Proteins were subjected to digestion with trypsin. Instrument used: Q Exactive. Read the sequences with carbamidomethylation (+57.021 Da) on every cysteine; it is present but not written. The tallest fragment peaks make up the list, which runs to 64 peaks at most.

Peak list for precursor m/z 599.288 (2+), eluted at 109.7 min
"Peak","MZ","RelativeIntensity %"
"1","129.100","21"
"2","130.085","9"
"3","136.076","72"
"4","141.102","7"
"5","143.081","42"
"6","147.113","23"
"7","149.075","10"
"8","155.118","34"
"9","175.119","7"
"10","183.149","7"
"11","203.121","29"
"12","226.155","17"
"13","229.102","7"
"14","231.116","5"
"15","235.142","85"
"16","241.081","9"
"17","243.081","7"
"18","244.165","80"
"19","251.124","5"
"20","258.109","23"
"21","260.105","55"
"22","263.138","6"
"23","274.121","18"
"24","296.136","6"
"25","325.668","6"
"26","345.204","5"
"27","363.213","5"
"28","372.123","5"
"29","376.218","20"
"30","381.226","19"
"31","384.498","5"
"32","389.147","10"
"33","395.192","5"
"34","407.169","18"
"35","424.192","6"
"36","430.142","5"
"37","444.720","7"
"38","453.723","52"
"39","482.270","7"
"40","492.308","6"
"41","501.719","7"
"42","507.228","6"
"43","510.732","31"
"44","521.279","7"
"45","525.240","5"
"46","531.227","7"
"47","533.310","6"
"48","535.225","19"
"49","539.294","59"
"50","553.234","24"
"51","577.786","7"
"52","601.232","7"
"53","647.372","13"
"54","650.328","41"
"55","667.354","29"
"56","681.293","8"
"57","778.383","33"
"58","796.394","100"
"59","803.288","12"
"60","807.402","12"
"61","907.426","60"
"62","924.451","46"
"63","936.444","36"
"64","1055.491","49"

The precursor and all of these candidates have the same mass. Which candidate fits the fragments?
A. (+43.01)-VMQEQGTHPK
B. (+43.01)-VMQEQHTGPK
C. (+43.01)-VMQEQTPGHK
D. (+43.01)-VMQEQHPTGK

A fits best.

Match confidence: 90%
Peak annotations: y(1)-H2O 129.100, y(1)-NH3 130.085, b(1) 143.081, y(1) 147.113, y(2)-H2O 226.155, y(2) 244.165, QE internal 258.109, MQ internal 260.105, b(2) 274.121, GTH internal 296.136, y(6)-NH3^2 325.668, y(3)-H2O 363.213, y(3) 381.226, MQE internal 389.147, QGTH internal 424.192, y(8)-H2O^2 453.723, y(4) 482.270, y(5)-H2O 521.279, b(4) 531.227, y(5) 539.294, y(6)-NH3 650.328, y(6) 667.354, y(7)-H2O 778.383, y(7) 796.394, y(8)-NH3 907.426, y(8) 924.451, y(9) 1055.491